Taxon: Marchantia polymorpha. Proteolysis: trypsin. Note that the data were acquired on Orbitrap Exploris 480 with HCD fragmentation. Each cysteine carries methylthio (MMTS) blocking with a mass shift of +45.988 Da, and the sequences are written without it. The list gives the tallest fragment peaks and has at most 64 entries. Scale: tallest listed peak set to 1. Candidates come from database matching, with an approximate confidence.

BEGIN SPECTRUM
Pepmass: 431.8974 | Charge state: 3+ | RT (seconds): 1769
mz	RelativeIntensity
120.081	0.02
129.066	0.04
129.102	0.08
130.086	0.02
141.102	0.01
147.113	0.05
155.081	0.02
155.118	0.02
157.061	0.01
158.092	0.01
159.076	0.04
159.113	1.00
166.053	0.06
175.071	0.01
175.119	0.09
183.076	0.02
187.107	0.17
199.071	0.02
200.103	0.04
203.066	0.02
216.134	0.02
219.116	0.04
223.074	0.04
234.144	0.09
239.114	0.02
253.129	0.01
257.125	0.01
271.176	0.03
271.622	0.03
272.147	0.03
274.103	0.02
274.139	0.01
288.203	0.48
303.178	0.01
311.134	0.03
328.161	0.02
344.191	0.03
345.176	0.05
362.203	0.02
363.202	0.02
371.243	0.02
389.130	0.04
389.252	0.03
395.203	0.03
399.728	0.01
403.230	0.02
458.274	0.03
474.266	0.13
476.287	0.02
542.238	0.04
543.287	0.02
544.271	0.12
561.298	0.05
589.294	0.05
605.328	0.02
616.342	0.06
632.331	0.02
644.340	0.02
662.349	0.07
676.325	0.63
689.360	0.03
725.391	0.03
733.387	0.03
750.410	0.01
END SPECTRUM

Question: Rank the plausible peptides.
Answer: KLFSEGAQAQSK (high)

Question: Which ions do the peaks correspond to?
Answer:
544.271 y5-NH3
234.144 y2
129.102 y1-H2O
662.349 b6
561.298 y5
147.113 y1
458.274 b4-H2O
389.252 b3
272.147 y5-H2O++
689.360 y7
344.191 y3-H2O
733.387 b7
216.134 y2-H2O
120.081 imm(F)
362.203 y3
543.287 y5-H2O
476.287 b4
605.328 b5
130.086 y1-NH3
632.331 y6
644.340 b6-H2O
371.243 b3-H2O
Apparently also in the isolation window: SVSDADIR, charge 2, m/z 431.72; its peaks: y1 175.119, b2 187.107, b3 274.139, y2 288.203, y3 403.230, y4 474.266, y5 589.294, y6 676.325